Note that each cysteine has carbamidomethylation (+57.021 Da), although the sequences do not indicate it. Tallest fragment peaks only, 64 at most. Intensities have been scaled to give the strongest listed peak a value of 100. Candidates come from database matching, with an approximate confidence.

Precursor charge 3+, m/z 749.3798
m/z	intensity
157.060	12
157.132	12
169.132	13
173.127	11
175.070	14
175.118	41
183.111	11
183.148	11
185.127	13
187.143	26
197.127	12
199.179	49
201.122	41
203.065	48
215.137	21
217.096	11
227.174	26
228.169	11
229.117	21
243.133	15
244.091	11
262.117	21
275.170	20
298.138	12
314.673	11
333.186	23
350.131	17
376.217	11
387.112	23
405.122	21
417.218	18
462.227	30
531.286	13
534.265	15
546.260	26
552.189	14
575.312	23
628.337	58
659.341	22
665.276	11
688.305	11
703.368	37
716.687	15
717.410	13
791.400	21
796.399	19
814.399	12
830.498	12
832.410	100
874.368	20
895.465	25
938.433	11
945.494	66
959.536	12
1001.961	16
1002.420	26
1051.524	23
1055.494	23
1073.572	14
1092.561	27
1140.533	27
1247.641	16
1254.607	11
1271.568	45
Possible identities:
- VKQDFFDLLSEQHIEGGQR (0.90)
Modifications: none | Molecular formula: C99H152N28O32 | Precursor mass error: +2.1 ppm | Share of listed intensity explained: 12% | Bond coverage: 7 of 18 | Species: Sparus aurata | Precursor neutral mass: 2245.118 Da
Peak assignments: 175.118 is y1; 417.218 is y4; 546.260 is y5; 659.341 is y6; 796.399 is y7; 1140.533 is y10; 228.169 is b2

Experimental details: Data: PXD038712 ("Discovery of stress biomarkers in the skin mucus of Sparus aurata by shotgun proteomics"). The sample originates from Sparus aurata. Gilthead seabream were exposed to mild and more intense levels of different stressors (overcrowding, repeated net-handling, hypoxia) in triplicate tanks, with four fish per tank sampled. Skin mucus proteomes were profiled by shotgun proteomics to find minimally invasive stress biomarkers and stress-related pathway changes. The sample: material: skin mucus; treatment: hypoxia. Enzymatic digestion was performed using trypsin. The instrument in this experiment was Q Exactive.